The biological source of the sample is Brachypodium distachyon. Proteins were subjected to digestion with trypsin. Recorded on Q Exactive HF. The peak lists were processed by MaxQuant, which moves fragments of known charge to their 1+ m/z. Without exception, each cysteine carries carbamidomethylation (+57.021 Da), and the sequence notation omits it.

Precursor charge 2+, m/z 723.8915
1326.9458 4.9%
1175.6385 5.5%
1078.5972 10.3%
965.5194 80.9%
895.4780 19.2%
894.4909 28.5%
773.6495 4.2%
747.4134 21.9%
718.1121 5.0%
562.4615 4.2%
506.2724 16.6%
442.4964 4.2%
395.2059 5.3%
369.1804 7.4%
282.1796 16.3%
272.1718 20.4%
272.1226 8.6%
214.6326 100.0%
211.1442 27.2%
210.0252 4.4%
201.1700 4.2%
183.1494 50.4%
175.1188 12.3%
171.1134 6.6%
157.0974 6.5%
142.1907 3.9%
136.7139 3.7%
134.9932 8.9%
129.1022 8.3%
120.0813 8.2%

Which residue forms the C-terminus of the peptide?
Residue: arginine (R).

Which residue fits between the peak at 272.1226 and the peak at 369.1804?
That is a gap of 97.0578, so it matches proline (P) (residue mass 97.0528).

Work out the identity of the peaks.
| m/z | ion |
|---|---|
| 965.5194 | y8 |
| 183.1494 | int(PI-CO) |
| 894.4909 | y7 |
| 211.1442 | int(PI) |
| 747.4134 | y6 |
| 272.1718 | y2 |
| 506.2724 | y4 |
| 282.1796 | int(PIA) |
| 175.1188 | y1 |
| 1078.5972 | y9 |
| 272.1226 | b3 |
| 129.1022 | a2 |
| 120.0813 | imm F |
| 369.1804 | b4 |
| 157.0974 | b2 |
| 1175.6385 | y10 |

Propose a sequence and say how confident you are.
VGDPIAFQLSFPR, probability 99%